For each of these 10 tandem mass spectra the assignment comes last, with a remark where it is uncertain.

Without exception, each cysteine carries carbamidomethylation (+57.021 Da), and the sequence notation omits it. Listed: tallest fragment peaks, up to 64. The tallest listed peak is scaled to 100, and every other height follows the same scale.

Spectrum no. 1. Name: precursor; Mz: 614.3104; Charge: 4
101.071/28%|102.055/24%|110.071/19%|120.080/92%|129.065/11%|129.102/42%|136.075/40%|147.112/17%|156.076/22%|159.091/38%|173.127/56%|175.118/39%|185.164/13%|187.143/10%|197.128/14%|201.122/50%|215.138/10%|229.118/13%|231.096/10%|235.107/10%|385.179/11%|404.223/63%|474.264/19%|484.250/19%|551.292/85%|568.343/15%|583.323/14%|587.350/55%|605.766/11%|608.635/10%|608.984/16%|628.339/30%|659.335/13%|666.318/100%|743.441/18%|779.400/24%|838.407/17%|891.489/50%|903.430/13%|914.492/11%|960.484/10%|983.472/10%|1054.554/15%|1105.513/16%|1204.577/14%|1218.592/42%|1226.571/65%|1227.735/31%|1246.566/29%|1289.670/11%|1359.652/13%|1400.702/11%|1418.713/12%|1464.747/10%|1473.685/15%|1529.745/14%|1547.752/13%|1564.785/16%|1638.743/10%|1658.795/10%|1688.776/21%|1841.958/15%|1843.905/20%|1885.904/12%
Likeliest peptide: ASM[Oxidation]IDKAKEDIVTEQIDFSAAR - 0.99
Matched intensity: 39%; Backbone bonds with an ion: 10 of 21; Order not fixed by the main ion series: A1-D10, S19-A21
Marked peaks: imm. Q = 101.071, imm. E = 102.055, imm. F = 120.080, y1 = 175.118, y4 = 404.223, y5 = 551.292, b12^2+ = 659.335, y6 = 666.318, y7 = 779.400, b15^2+ = 838.407, b10 = 1105.513, b11 = 1218.592, b13-H2O = 1400.702, b13 = 1418.713, b14-H2O = 1529.745, b14 = 1547.752, b15-NH3 = 1658.795, b17-H2O = 1885.904

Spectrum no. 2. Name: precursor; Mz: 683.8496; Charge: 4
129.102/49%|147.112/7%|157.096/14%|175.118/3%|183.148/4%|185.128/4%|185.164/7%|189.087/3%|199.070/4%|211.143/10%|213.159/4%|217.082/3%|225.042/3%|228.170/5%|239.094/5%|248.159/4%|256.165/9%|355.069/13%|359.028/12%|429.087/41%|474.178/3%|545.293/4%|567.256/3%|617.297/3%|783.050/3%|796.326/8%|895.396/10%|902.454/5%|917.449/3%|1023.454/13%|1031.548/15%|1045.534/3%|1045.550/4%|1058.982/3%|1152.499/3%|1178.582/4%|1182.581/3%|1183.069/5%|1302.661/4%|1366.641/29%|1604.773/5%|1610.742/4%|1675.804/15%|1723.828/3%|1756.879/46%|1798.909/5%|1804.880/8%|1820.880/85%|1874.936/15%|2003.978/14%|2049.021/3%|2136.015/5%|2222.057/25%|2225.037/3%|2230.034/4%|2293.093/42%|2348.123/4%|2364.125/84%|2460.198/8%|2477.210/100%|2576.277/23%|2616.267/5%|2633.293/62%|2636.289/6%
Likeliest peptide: VGVLAASMEAKASSQQEKEDKPAETK - 0.99
Matched intensity: 58%; Backbone bonds with an ion: 18 of 25; Order not fixed by the main ion series: S7-M8, Q15-E17, E19-K21, P22-A23
Marked peaks: a2 = 129.102, y1 = 147.112, b2 = 157.096, int(LA) = 185.128, int(VL-CO) = 185.164, int(VL) = 213.159, a3 = 228.170, y2 = 248.159, b3 = 256.165, y5 = 545.293, y16^2+ = 902.454, y8 = 917.449, y9 = 1045.550, b23^2+ = 1178.582, b14 = 1302.661, y14 = 1604.773, y15 = 1675.804, b18-NH3 = 1798.909, y17 = 1874.936, y18 = 2003.978, y20 = 2222.057, y21 = 2293.093, y22 = 2364.125, y23-NH3 = 2460.198, y23 = 2477.210, y24 = 2576.277, y25-NH3 = 2616.267, y25 = 2633.293

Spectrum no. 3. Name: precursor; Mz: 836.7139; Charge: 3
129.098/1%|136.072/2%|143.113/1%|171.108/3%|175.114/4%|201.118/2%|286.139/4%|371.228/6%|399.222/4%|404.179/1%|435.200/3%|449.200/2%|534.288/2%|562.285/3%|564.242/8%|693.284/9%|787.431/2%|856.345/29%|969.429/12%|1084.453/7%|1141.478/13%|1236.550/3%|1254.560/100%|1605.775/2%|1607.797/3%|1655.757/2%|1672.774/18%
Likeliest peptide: NLSPPNCTELQIDSCSSSEEIK - 0.60 or none of these - 0.40
Marked peaks: y3-H2O = 371.228, y10 = 1141.478, b11-H2O = 1236.550, b11 = 1254.560

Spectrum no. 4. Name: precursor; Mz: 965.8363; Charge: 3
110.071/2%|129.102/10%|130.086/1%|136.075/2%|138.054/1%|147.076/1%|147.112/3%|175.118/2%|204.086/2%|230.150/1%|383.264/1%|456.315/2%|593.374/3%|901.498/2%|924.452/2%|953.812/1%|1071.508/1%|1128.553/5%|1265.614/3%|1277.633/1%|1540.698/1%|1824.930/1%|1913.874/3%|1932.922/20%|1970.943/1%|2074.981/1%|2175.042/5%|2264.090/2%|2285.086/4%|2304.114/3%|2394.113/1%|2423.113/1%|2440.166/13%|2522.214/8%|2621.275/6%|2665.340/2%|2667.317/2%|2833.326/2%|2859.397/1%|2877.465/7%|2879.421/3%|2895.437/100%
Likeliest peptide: TKLLHQTGLSLYSTSHGFYEEEVKK - 0.99
Matched intensity: 74%; Backbone bonds with an ion: 13 of 24; Order not fixed by the main ion series: T1-K2, T7-Y12, S13-S15, Y19-E20
Marked peaks: imm. H = 110.071, y1-H2O = 129.102, y1-NH3 = 130.086, imm. Y = 136.075, y1 = 147.112, b2 = 230.150, b4 = 456.315, b5 = 593.374, y7 = 924.452, y8 = 1071.508, y9 = 1128.553, y10 = 1265.614, y13 = 1540.698, b17 = 1824.930, y19 = 2175.042, b20 = 2264.090, y20-H2O = 2285.086, y21-NH3 = 2423.113, y21 = 2440.166, b22 = 2522.214, b23 = 2621.275, precursor = 2895.437

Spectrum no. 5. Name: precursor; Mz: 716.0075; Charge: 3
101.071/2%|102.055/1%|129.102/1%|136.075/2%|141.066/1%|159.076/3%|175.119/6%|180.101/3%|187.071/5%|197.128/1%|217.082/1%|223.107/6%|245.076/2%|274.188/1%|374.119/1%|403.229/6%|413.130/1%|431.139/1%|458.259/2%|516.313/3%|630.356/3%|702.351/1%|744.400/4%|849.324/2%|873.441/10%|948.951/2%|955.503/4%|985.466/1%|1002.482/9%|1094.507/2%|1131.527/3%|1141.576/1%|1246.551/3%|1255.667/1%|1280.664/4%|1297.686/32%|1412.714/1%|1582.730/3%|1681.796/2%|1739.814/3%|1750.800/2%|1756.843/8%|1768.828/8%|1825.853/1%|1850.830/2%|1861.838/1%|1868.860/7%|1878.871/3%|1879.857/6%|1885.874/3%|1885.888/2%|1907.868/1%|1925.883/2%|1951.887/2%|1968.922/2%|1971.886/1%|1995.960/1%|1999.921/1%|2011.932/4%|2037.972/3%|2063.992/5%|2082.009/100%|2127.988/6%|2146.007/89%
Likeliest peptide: LM[Oxidation]ENTEDWRPRPGTGQSR - 0.90
Matched intensity: 39%; Backbone bonds with an ion: 6 of 17; Order not fixed by the main ion series: L1-M2, E3-E6, W8-R9, P10-R11, P12-S17
Marked peaks: imm. Q = 101.071, imm. E = 102.055, y1 = 175.119, b2-CH4SO = 197.128, y7 = 702.351, b7 = 849.324, y9 = 955.503, y11-NH3 = 1280.664, y11 = 1297.686, y12 = 1412.714, y16-NH3 = 1868.860, y16 = 1885.888, y17-CH4SO = 1968.922, b17 = 1971.886, precursor = 2146.007

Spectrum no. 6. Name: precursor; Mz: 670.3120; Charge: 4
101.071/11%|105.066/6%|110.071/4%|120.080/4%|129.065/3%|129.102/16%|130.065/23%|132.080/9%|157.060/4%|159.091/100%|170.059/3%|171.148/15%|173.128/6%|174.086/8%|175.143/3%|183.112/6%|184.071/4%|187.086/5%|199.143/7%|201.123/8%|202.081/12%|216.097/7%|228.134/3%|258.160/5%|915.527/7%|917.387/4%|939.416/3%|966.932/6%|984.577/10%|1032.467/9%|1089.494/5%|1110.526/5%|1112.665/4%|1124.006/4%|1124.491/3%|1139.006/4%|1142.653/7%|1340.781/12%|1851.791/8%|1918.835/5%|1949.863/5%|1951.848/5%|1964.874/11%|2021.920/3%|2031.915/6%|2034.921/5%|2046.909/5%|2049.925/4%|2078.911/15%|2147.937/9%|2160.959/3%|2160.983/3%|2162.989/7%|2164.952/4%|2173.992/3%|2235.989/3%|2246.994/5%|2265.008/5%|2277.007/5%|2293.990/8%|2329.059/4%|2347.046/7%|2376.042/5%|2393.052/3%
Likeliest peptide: QESGRAGVRPSSSGSAWEACSEAPSK - 0.60 or none of these - 0.40
Marked peaks: a1 = 101.071, y1-H2O = 129.102, imm. W = 159.091, int(GSA) = 216.097, int(AGV) = 228.134, b22^2+ = 1139.006, y20-H2O = 2031.915, y20 = 2049.925, b21 = 2147.937, b22 = 2277.007

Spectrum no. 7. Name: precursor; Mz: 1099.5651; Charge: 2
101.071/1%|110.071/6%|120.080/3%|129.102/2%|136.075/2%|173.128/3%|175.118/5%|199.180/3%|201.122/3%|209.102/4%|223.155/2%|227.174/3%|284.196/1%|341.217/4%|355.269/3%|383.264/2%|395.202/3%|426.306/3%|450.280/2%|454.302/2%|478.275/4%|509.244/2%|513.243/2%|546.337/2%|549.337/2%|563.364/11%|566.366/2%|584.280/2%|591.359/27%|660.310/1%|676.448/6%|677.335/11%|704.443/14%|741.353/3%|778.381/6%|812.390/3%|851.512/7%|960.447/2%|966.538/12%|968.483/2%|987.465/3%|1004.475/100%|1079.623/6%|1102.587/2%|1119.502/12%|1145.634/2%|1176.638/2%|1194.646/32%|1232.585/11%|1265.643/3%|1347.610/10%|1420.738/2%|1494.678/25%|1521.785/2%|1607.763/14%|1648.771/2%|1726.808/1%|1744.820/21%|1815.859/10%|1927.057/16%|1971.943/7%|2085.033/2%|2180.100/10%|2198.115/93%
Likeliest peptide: LLGVAHLFDLDPETPANGYR - 0.99
Matched intensity: 87%; Backbone bonds with an ion: 16 of 19; Order not fixed by the main ion series: P12-E13, P15-A16, G18-Y19
Marked peaks: imm. H = 110.071, imm. F = 120.080, imm. Y = 136.075, y1 = 175.118, a2 = 199.180, int(AH) = 209.102, b2 = 227.174, b3 = 284.196, int(LGVA) = 341.217, a4 = 355.269, b4 = 383.264, y3 = 395.202, a5 = 426.306, b5 = 454.302, y4 = 509.244, int(HLFD) = 513.243, a6 = 563.364, b6 = 591.359, y6-NH3 = 660.310, a7 = 676.448, y6 = 677.335, b7 = 704.443, y7 = 778.381, b8 = 851.512, b9 = 966.538, y9 = 1004.475, b10 = 1079.623, y10 = 1119.502, b11-H2O = 1176.638, b11 = 1194.646, y11 = 1232.585, y12 = 1347.610, b13 = 1420.738, y13 = 1494.678, b14 = 1521.785, y14 = 1607.763, y15-H2O = 1726.808, y15 = 1744.820, y16 = 1815.859, y18 = 1971.943, y19 = 2085.033, precursor = 2198.115

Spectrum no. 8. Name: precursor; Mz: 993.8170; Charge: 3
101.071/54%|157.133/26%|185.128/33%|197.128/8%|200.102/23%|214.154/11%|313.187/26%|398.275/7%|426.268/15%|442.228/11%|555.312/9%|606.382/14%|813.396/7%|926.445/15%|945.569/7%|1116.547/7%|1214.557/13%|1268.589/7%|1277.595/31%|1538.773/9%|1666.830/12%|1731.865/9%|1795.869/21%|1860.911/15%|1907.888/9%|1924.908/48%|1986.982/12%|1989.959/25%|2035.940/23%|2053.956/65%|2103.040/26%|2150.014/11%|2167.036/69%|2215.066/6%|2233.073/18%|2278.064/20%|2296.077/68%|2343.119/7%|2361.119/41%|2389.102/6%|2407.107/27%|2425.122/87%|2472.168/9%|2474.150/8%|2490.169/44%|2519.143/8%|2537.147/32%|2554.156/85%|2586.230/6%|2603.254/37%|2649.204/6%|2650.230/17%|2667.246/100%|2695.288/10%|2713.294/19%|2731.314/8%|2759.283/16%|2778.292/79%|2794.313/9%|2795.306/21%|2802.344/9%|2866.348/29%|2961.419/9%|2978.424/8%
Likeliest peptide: IAQLEEELEEEQSNM[Oxidation]ELLNDRFRK - 0.99
Matched intensity: 86%; Backbone bonds with an ion: 13 of 23; Order not fixed by the main ion series: S13-D20, R21-K24
Marked peaks: imm. Q = 101.071, a2 = 157.133, b2 = 185.128, int(AQ) = 200.102, b3 = 313.187, a4 = 398.275, b4 = 426.268, int(AQLE) = 442.228, b5 = 555.312, y4 = 606.382, b7 = 813.396, y20-H2O^2+ = 1268.589, y20^2+ = 1277.595, y12 = 1538.773, y13 = 1666.830, y14-CH4SO = 1731.865, y14 = 1795.869, y15-CH4SO = 1860.911, y15-NH3 = 1907.888, y15 = 1924.908, y16-CH4SO = 1989.959, y16-H2O = 2035.940, y16 = 2053.956, y17-CH4SO = 2103.040, y17-NH3 = 2150.014, y17 = 2167.036, y18-H2O = 2278.064, y18 = 2296.077, y19-CH4SO = 2361.119, y19-H2O = 2407.107, y19 = 2425.122, y20-CH4SO = 2490.169, y20-NH3 = 2537.147, y20 = 2554.156, y21-CH4SO = 2603.254, y21-NH3 = 2650.230, y21 = 2667.246, y22-CH4SO = 2731.314, y22-NH3 = 2778.292, y22 = 2795.306, y23-CH4SO = 2802.344, y23 = 2866.348

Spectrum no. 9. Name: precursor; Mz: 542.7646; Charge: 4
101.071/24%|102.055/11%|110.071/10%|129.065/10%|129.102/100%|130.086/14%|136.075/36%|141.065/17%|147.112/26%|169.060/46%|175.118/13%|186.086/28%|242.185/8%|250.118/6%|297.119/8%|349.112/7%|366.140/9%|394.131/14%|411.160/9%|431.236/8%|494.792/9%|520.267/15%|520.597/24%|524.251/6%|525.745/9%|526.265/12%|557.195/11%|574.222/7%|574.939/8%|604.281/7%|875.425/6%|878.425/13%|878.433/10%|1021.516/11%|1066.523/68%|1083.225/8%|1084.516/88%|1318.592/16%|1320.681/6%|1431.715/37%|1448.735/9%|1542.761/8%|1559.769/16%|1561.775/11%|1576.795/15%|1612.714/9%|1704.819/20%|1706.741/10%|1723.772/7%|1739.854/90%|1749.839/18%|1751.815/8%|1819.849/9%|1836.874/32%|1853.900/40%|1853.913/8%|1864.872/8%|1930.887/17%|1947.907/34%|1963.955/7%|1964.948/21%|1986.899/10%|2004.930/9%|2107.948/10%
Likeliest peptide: no peptide assigned

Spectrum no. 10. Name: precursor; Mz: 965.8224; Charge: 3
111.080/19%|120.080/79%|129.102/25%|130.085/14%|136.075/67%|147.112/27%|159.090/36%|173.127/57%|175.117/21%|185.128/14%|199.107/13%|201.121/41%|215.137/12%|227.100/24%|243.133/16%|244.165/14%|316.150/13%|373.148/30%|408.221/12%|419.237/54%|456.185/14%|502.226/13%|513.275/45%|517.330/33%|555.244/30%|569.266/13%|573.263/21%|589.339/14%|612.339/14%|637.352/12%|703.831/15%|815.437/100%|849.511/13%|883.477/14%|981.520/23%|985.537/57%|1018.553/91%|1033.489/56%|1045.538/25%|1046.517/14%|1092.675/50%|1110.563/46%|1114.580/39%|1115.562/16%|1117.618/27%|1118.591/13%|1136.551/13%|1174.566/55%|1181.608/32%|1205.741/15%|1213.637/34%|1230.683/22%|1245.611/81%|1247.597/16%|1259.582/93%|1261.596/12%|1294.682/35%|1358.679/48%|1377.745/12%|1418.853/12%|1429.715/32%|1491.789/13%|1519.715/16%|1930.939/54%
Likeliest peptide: VPYPVFESNPEFLYVEGLPEGIPFR - 0.90
Matched intensity: 32%; Backbone bonds with an ion: 10 of 24; Order not fixed by the main ion series: V1-N9, P10-E11, F12-L13, G17-L18, P19-E20, G21-I22, P23-F24
Marked peaks: imm. F = 120.080, imm. Y = 136.075, y1 = 175.117, y7^2+ = 408.221, y3 = 419.237, y5 = 589.339, y7 = 815.437, y9 = 985.537, b9 = 1033.489, y10 = 1114.580, y11 = 1213.637, b11 = 1259.582, b13 = 1519.715

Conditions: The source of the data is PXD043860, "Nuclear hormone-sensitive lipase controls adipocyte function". This sample is of Homo sapiens origin. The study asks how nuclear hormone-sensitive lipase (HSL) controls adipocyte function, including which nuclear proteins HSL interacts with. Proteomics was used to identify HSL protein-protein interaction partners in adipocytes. Protease used: trypsin. What were the spectra measured on? Q Exactive. Fragments with a clear isotope pattern were recalculated as singly charged ions.